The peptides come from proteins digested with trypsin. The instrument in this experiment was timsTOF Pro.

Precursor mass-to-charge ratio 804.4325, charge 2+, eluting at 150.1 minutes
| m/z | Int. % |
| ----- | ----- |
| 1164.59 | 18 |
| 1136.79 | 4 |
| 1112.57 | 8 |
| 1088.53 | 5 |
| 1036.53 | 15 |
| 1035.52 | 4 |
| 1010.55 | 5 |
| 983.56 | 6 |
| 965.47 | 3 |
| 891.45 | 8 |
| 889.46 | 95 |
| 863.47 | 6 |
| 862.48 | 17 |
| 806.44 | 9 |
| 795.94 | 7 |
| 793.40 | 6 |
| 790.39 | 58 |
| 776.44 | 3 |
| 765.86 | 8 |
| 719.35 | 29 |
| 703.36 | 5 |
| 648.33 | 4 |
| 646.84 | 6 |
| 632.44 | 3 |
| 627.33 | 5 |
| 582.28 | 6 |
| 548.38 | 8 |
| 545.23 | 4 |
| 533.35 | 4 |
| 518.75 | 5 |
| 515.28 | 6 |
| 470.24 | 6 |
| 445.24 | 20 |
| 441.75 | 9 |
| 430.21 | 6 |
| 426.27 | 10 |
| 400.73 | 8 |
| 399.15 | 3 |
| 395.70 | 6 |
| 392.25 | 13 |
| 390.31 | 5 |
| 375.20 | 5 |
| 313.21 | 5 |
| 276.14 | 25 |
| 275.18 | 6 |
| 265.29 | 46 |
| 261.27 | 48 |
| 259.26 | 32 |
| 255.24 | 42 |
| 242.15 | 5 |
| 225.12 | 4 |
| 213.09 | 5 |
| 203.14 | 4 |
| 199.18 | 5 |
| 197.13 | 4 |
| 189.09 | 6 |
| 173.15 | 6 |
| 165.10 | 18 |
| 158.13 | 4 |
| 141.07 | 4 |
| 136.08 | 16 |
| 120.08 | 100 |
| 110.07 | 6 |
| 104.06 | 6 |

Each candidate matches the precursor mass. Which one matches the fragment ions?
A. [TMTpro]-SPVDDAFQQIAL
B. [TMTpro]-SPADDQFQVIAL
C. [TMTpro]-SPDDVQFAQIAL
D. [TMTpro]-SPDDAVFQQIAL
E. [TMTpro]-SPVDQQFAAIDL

D, [TMTpro]-SPDDAVFQQIAL.

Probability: 99%
Peak assignments: 203.14 [y2 +AL]; 392.25 [b1 +[TMTpro]-S]; 719.35 [b4 +PDD]; 790.39 [b5 +A]; 889.46 [b6 +V]; 1036.53 [b7 +F]; 1164.59 [b8 +Q]; 426.27 [y4-H2O]; 795.94 [parent-NH3²⁺]; 375.20 [internal VFQ]; 399.15 [internal PDDA]; 120.08 [immonium F]